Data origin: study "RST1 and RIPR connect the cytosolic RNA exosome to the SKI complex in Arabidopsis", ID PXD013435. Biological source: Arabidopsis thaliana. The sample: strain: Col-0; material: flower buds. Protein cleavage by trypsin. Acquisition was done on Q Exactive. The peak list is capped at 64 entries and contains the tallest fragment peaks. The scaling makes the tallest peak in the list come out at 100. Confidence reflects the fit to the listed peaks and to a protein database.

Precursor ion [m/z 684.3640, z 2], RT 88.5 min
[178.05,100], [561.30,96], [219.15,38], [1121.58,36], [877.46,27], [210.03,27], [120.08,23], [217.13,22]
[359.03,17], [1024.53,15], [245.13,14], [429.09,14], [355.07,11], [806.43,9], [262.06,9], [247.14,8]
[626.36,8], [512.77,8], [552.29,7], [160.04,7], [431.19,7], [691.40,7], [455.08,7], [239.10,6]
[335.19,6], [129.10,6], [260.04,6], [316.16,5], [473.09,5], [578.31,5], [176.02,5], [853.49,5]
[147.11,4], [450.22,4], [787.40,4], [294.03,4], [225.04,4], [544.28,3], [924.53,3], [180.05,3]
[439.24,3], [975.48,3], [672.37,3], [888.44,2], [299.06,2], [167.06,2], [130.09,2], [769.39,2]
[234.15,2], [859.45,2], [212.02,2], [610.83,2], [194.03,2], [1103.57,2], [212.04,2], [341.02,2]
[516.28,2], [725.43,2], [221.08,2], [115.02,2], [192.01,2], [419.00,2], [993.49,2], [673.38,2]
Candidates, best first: {"FVPFADLKDTSK": "99%"}
Elemental formula: C64H98N14O19 | Calculated mass: 1366.7133 Da | Mass error: +0.1 ppm | Explained intensity: 57% | Bond coverage: 11 of 11 | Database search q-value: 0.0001
Peaks accounted for: Imm-F (120.08); y1-H2O (129.10); y1-NH3 (130.09); y1 (147.11); int PF-CO (217.13); a2 (219.15); y2 (234.15); int PF (245.13); b2 (247.14); int PFA (316.16); y3 (335.19); int PFAD (431.19); y8²⁺ (439.24); y4 (450.22); y9²⁺ (512.77); int PFADL (544.28); y10-H2O²⁺ (552.29); y10²⁺ (561.30); y5 (578.31); y11²⁺ (610.83); int PFADLK (672.37); y6-H2O (673.38); y6 (691.40); y7 (806.43); y8-H2O (859.45); y8 (877.46); y9 (1024.53); y10-H2O (1103.57); y10 (1121.58)